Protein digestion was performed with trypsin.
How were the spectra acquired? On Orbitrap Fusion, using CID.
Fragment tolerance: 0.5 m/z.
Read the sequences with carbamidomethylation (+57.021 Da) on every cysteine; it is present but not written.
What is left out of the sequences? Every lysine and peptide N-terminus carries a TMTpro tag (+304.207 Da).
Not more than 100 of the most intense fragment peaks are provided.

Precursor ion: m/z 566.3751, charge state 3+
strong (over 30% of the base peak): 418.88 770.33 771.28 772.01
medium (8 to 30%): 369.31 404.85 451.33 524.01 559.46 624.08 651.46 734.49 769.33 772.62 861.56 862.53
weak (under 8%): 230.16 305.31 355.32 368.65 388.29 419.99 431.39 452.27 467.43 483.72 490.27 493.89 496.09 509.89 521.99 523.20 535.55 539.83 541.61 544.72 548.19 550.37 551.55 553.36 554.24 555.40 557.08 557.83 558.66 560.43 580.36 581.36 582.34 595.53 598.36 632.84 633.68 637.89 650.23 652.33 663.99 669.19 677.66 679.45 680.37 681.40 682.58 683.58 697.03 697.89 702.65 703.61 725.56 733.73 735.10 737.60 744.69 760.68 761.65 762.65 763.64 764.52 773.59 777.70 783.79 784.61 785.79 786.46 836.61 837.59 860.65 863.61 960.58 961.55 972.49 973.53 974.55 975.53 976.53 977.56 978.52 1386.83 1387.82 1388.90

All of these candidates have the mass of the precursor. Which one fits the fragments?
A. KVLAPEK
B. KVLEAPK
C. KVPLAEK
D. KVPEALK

The answer is KVPLAEK, option C. b and y ions matched to peaks: 12 for A, 11 for B, 15 for C and 11 for D.

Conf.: 99%
Peak identities: 369.31 (b1++); 418.88 (b2++); 431.39 (y5++); 451.33 (y1); 452.27 (y1 iso1); 524.01 (b4++); 559.46 (b5++); 580.36 (y2); 581.36 (y2 iso1); 624.08 (b6++); 651.46 (y3); 652.33 (y3 iso1); 737.60 (b1); 836.61 (b2); 837.59 (b2 iso1); 861.56 (y5); 862.53 (y5 iso1); 960.58 (y6); 961.55 (y6 iso1)